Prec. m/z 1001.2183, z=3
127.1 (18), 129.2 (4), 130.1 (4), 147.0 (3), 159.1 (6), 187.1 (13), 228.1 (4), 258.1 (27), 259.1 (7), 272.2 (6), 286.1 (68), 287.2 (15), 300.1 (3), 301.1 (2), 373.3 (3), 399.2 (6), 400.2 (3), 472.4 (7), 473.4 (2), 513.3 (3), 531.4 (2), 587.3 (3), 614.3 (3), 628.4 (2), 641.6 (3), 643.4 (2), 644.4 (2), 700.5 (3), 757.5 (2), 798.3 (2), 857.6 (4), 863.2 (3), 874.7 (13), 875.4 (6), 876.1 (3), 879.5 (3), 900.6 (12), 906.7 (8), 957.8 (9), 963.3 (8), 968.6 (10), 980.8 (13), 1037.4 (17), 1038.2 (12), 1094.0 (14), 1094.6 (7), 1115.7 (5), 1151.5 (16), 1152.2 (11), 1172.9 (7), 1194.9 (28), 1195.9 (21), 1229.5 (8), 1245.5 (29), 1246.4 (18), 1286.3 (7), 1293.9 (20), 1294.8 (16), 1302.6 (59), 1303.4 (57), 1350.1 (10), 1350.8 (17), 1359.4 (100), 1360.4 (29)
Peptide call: VWINTSDIILVGLRDYQDNKADVILK
How sure: 0.99
Elemental formula: C136H221N35O41; Monoisotopic mass: 3000.6284 Da; Mass error: +1.5 ppm; Intensity explained: 45%; Backbone bonds with an ion: 16 of 25; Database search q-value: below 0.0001; Measured neutral mass: 3000.633 Da
Assignments:
127.1 18 n/a
129.2 4 y1-H2O
130.1 4 n/a
147.0 3 y1
159.1 6 imm. W
187.1 13 y3^2
228.1 4 n/a
258.1 27 a2
259.1 7 n/a
272.2 6 n/a
286.1 68 b2
287.2 15 n/a
300.1 3 n/a
301.1 2 n/a
373.3 3 y3
399.2 6 b3
400.2 3 n/a
472.4 7 y4
473.4 2 y4 isotope
513.3 3 b4
531.4 2 n/a
587.3 3 y5
614.3 3 b5
628.4 2 n/a
641.6 3 n/a
643.4 2 n/a
644.4 2 n/a
700.5 3 n/a
757.5 2 n/a
798.3 2 n/a
857.6 4 n/a
863.2 3 n/a
874.7 13 y15^2
875.4 6 n/a
876.1 3 n/a
879.5 3 n/a
900.6 12 y8
906.7 8 n/a
957.8 9 n/a
963.3 8 n/a
968.6 10 y25^3
980.8 13 y17^2
1037.4 17 y18^2
1038.2 12 n/a
1094.0 14 y19^2
1094.6 7 n/a
1115.7 5 n/a
1151.5 16 y20^2
1152.2 11 n/a
1172.9 7 b20^2
1194.9 28 y21^2
1195.9 21 n/a
1229.5 8 n/a
1245.5 29 y22^2
1246.4 18 n/a
1286.3 7 n/a
1293.9 20 n/a
1294.8 16 n/a
1302.6 59 y23^2
1303.4 57 n/a
1350.1 10 y24-H2O^2 or y24-NH3^2
1350.8 17 n/a
1359.4 100 n/a
1360.4 29 n/a

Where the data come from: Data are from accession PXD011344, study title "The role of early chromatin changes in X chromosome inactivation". The sample is from Mus musculus. Recorded for this sample: strain: TX1072 female embryonic stem cell line or derived clone; material: embryonic stem cell nuclear extract; extract: anti-FLAG immunoprecipitation, on-bead digest. Digestion: trypsin. The fragmentation method was HCD, and the measurements were made on Orbitrap Fusion. Expect fragment mass errors of up to 0.5 m/z.